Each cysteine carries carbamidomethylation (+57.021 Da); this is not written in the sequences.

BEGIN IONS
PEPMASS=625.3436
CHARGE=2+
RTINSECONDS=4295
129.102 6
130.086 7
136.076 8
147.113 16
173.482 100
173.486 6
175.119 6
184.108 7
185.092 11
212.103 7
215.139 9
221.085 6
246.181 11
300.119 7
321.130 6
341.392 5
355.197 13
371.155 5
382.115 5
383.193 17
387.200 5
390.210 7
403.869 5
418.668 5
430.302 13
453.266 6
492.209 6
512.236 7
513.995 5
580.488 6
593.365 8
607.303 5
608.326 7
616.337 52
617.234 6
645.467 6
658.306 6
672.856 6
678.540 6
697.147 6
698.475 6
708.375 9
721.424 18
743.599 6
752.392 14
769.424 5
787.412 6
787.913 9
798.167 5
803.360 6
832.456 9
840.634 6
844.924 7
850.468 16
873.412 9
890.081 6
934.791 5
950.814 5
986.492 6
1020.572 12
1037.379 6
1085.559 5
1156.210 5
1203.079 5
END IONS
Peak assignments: 147.113 -> y1, 246.181 -> y2, 430.302 -> y4, 593.365 -> y5, 721.424 -> y6, 850.468 -> y7, 1020.572 -> y9, 129.102 -> y1-H2O, 130.086 -> y1-NH3, 832.456 -> y7-H2O, 212.103 -> b2-H2O, 383.193 -> b4-NH3, 512.236 -> b5-NH3, 803.360 -> b7-NH3, 873.412 -> b8-H2O, 986.492 -> b9-H2O, 1085.559 -> b10-H2O, 616.337 -> parent-H2O²⁺, 492.209 -> internal-EQYA, 136.076 -> imm Y
Possible peptides:
1) QTGLEQYAIVK (firm, 99%)
Modifications: none; Formula: C56H92N14O18; Theoretical neutral mass: 1248.6714 Da; Matched intensity: 39%; Measured neutral mass: 1248.673 Da; Order not fixed by the main ion series: Q1-T2, G3-L4, A8-I9

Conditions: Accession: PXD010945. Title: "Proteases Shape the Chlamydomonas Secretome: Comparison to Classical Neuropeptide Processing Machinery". Sample origin: Chlamydomonas reinhardtii. Experimental condition: material: soluble secretome of mating gametes; extract: SDS-PAGE gel slice, tryptic digest. The digestion used trypsin. The measurements used Orbitrap Fusion as the mass spectrometer and HCD for fragmentation.